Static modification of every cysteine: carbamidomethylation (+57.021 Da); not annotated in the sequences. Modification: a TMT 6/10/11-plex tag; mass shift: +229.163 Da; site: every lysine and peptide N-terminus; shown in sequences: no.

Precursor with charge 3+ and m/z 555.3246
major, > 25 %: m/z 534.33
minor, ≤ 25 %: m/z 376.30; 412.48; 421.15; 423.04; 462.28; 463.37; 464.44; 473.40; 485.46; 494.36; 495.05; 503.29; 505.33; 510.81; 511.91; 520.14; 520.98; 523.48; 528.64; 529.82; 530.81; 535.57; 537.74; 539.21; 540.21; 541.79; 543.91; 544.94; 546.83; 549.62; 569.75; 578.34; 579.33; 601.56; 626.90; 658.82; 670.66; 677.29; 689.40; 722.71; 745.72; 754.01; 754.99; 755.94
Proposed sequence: RGLAVNM[+15.9949]VDSK (90%)
Modifications: oxidation on M7; Chemical formula: C65[13C]8H128N18[15N]2O21S; Calculated mass: 1662.9493 Da; Mass error: +1.6 ppm; Order not fixed by the main ion series: R1-M7, S10-K11
Ion assignments: y2+ at 463.37, y3+ at 578.34, b7++ at 494.36, b8++ at 543.91, b9++ at 601.56, y2+ 13C at 464.44, y3+ 13C at 579.33

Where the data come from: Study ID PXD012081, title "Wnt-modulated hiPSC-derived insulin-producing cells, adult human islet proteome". The material is from Homo sapiens. Protease used: trypsin. Peptides were fragmented with CID and the spectra were recorded on Orbitrap Fusion. Fragment m/z values are accurate only to about 0.5.